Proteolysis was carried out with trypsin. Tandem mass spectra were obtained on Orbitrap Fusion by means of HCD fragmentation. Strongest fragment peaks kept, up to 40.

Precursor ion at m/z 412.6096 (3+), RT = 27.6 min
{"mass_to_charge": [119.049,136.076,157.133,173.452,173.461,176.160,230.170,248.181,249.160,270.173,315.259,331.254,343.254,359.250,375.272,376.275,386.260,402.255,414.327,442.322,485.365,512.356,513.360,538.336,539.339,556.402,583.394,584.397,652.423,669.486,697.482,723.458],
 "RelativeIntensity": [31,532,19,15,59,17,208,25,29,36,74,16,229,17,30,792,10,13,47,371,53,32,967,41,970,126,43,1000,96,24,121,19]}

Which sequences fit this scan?
[TMT6plex]-LVAALYK[TMT6plex] (confident)

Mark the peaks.
imm Y at 136.08 | intact tag at 230.17 | y(2)^2 at 270.17 | a(1) at 315.26 | b(1) at 343.25 | y(1)-NH3 at 359.25 | y(1) at 376.28 | a(2) at 414.33 | b(2) at 442.32 | a(3) at 485.37 | b(3) at 513.36 | y(2) at 539.34 | a(4) at 556.40 | b(4) at 584.40 | y(3) at 652.42 | a(5) at 669.49 | b(5) at 697.48 | y(4) at 723.46

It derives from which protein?
Lipoprotein lipase (LPL, P06858), residues 95 to 101.